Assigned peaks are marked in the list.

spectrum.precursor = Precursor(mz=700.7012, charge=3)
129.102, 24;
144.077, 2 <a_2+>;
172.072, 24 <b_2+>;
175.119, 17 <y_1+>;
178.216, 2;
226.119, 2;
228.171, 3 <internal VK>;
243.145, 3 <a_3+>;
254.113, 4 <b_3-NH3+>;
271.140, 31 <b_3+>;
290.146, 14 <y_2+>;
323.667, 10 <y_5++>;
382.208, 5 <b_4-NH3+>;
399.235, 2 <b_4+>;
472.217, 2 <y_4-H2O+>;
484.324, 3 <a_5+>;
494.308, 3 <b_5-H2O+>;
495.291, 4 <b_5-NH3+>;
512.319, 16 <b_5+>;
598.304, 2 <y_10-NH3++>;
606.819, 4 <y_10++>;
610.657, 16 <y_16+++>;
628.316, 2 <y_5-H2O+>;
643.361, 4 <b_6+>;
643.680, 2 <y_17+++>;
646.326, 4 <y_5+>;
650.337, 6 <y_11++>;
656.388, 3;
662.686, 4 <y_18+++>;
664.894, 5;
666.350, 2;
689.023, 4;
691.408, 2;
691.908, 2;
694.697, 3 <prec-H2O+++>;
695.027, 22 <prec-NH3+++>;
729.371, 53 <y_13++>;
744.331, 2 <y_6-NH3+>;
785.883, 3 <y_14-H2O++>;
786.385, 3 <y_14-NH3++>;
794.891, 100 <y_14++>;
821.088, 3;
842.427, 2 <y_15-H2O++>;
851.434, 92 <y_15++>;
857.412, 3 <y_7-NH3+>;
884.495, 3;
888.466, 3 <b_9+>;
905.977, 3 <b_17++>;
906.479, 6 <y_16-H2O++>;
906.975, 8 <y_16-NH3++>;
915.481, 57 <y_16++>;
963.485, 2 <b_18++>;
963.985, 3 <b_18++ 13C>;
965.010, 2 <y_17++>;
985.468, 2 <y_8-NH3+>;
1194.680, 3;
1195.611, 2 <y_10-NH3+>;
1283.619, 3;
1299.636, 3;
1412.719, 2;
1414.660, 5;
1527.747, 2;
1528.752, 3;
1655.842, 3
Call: NGVKIMGTSPLQIDRAEDR
Probability correct: 0.99
Modified residues: none | Molecular formula: C87H150N28O30S | Calculated monoisotopic mass: 2099.0793 Da | Error: +1.2 ppm | Matched intensity: 88% | Cleavages seen: 11 of 18 | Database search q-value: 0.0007 | From protein: Carbamoyl-phosphate synthase [ammonia], mitochondrial (CPS1, P31327) | Residues: 1071-1089 | Observed mass: 2099.082 Da | Order not fixed by the main ion series: G7-T8, P10-D14, R15-E17

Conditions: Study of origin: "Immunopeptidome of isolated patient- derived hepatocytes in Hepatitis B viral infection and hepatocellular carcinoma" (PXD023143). The sample was obtained from Homo sapiens. Sample conditions: extract: HLA-I bound peptides (immunoprecipitation). There was no protease digestion in this experiment. Fragmentation was carried out by HCD, with Orbitrap Fusion Lumos as the instrument.